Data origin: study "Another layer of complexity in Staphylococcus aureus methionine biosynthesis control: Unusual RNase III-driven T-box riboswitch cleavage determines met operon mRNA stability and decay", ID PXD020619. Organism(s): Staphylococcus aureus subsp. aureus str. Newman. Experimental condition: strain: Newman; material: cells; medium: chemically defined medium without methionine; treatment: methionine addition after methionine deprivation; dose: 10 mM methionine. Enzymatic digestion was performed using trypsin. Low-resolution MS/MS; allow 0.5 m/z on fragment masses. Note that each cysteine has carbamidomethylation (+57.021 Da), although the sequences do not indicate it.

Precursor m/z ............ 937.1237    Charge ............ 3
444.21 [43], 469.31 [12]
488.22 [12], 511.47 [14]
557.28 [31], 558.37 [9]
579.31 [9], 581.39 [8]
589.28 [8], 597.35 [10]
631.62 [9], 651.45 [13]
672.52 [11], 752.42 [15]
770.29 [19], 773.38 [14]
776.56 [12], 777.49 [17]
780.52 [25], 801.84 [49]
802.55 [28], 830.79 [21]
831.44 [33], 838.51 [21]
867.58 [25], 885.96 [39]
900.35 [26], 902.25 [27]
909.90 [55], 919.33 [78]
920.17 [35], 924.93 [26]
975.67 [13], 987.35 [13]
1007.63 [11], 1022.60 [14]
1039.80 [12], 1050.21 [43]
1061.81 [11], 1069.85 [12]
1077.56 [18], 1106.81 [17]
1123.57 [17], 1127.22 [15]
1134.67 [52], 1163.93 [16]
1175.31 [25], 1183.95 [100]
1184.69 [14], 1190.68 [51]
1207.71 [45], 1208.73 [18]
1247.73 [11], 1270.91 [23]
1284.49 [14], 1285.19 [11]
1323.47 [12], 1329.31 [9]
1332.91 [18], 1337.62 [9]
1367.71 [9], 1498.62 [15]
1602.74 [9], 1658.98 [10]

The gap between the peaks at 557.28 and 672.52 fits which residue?
Observed 115.24, residue mass 115.03, matched to aspartate (D).

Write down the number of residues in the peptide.
25 residues.

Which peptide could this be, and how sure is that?
1) QLLQDLGRDPAPEEIGEEM[+15.9949]DLPAEK	0.99

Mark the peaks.
1183.95 b21²⁺; 1134.67 y10; 1190.68 b11-NH3; 801.84 y14²⁺; 1207.71 b11; 1050.21 y19²⁺; 444.21 y4; 885.96 y16²⁺; 557.28 y5; 838.51 b15²⁺; 1077.56 y9; 1208.73 b11 isotope; 1106.81 y20²⁺; 1127.22 b20²⁺; 1022.60 b9-NH3; 776.56 y21³⁺; 1039.80 b9; 1069.85 b19²⁺; 672.52 y6; 1247.73 y11; 1602.74 y14; 558.37 y5 isotope; 581.39 b5-NH3

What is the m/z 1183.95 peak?
The ion b21²⁺ gives the peak at m/z 1183.95; it corresponds to the first 21 residues (QLLQDLGRDPAPEEIGEEMDL), charge 2+.

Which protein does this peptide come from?
RNA polymerase sigma factor SigA (sigA, P0A0I8), residues 225 to 249.

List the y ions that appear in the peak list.
y4, y5, y6, y9, y10, y11, y14, y16, y19, y20 and y21.